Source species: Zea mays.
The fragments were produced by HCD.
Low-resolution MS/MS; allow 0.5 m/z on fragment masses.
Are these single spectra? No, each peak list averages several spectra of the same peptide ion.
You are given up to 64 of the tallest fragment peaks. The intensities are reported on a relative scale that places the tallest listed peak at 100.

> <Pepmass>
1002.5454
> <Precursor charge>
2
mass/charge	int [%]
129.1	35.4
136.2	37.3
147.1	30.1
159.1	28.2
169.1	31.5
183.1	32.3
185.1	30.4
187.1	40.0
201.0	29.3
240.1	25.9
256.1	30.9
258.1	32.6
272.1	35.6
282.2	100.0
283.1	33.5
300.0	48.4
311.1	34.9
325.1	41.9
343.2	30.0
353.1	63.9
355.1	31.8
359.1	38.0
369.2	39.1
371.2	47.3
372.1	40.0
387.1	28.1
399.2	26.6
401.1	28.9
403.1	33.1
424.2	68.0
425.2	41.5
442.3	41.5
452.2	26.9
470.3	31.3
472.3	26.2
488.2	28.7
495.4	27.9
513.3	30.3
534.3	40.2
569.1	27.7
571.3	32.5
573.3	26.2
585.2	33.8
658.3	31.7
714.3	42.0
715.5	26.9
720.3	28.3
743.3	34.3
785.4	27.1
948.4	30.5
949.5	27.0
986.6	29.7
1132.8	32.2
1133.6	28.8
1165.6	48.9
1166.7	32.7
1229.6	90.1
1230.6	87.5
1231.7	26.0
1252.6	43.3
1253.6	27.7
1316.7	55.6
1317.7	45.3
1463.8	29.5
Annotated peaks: {"y_1": 147.1, "y_4": 403.1, "y_6": 573.3, "y_7": 720.3, "y_9": 948.4, "y_11": 1132.8, "y_12": 1229.6, "y_13": 1316.7, "y_14": 1463.8, "b_2": 187.1, "b_3": 300.0, "b_4": 399.2, "b_5": 470.3, "y_1-H2O": 129.1, "b_2-H2O": 169.1, "b_3-H2O": 282.2, "b_5-H2O": 452.2, "a_2": 159.1, "a_3": 272.1, "y_11 isotope": 1133.6, "y_12 isotope": 1230.6, "y_13 isotope": 1317.7}
Peptide: VSLVAAFSPAIVEM(ox)GLQAGK
Confidence: high
Chemical formula: C90H150N22O27S; Monoisotopic mass: 2003.0761 Da; Intensity explained: 38%; Bonds covered: 13 of 19; Order not fixed by the main ion series: V1-S2, A10-I11, V12-E13, G15-L16, Q17-G19